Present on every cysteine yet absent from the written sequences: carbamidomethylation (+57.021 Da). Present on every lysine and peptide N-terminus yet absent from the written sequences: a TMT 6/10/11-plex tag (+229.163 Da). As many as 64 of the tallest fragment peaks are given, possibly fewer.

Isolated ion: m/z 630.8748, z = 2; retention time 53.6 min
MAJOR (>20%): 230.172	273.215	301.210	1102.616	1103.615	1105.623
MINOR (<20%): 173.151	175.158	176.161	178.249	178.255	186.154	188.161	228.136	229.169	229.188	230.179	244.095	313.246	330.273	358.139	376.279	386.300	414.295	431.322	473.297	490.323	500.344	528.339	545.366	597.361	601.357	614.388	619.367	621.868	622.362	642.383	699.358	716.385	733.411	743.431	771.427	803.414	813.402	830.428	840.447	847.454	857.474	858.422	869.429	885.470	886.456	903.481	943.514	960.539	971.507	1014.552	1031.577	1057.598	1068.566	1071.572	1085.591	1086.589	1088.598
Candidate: ALNNENK
Assignment confidence: confident, 99%
Mods: only the fixed ones
Monoisotopic mass: 1259.7239 Da
Error: +8.8 ppm
Intensity explained: 63%
Cleavages seen: 6 of 6
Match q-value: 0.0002
Protein: Nucleotide sugar dehydrogenase (Dhaf_4504, B8FWK7)
Position in protein: 328-334
Protein's organism: Desulfitobacterium hafniense
Precursor neutral mass: 1259.735 Da
Order not fixed by the main ion series: none
Fragment matches: 376.28 [y1], 490.32 [y2], 619.37 [y3], 733.41 [y4], 847.45 [y5], 960.54 [y6], 301.21 [b1], 414.30 [b2], 528.34 [b3], 642.38 [b4], 771.43 [b5], 885.47 [b6], 473.30 [y2-NH3], 601.36 [y3-H2O], 716.39 [y4-NH3], 830.43 [y5-NH3], 943.51 [y6-NH3], 273.22 [a1], 386.30 [a2], 500.34 [a3], 614.39 [a4], 743.43 [a5], 857.47 [a6], 621.87 [precursor-H2O(2+)], 622.36 [precursor-NH3(2+)], 228.14 [int. LN], 244.10 [int. NE], 358.14 [int. NNE], 230.17 [intact tag]

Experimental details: The sample was sourced from Desulfitobacterium hafniense DCB-2. Sample details: strain: DCB-2; material: cells; extract: OFF-Gel peptide fraction; fraction: 07. Enzyme used for proteolysis: trypsin. Spectra were recorded on Orbitrap Fusion Lumos using HCD fragmentation.